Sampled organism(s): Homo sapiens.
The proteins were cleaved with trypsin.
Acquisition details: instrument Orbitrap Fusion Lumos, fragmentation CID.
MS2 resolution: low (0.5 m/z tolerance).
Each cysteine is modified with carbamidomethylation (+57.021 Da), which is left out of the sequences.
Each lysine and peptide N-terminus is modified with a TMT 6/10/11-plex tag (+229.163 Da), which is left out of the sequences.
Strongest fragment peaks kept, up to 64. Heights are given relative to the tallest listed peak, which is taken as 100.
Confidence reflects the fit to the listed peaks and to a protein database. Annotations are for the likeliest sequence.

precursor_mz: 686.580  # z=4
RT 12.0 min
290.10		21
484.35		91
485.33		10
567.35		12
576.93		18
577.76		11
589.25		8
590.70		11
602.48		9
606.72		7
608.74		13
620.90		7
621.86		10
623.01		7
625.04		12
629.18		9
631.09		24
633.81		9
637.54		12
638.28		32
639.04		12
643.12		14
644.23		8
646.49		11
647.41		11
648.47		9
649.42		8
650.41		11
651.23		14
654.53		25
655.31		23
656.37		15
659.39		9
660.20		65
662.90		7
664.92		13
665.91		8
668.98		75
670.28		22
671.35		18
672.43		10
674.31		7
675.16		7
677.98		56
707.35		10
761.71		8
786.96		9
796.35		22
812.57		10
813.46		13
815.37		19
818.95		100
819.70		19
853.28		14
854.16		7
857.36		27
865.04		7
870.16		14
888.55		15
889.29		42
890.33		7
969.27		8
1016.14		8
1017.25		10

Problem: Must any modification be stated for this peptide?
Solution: Yes, the peptide bears dioxidation on M16.

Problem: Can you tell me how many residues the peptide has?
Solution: Peptide length = 24 residues.

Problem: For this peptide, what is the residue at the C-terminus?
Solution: R = arginine.

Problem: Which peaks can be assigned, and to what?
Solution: [(818.95, "b22³⁺"), (484.35, "b5²⁺"), (668.98, "b18³⁺ or y13-H2O²⁺"), (677.98, "y13²⁺"), (889.29, "y19²⁺"), (796.35, "y7"), (290.10, "y2"), (853.28, "y8"), (1016.14, "y9"), (854.16, "y8 M+1"), (620.90, "y11²⁺")]

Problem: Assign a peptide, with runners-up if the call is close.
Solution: {"APKPDGPGGGPGGSHM[Dioxidation]GGNYGDDR": "probable, 90%"}

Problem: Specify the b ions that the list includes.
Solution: b5 and b22.

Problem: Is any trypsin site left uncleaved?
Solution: None.

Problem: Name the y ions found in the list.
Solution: y2, y7, y8, y9, y11, y13 and y19.

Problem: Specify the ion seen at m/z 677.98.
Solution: mz=677.98; ion=y13²⁺; description=the last 13 residues (GGSHMGGNYGDDR), charge 2+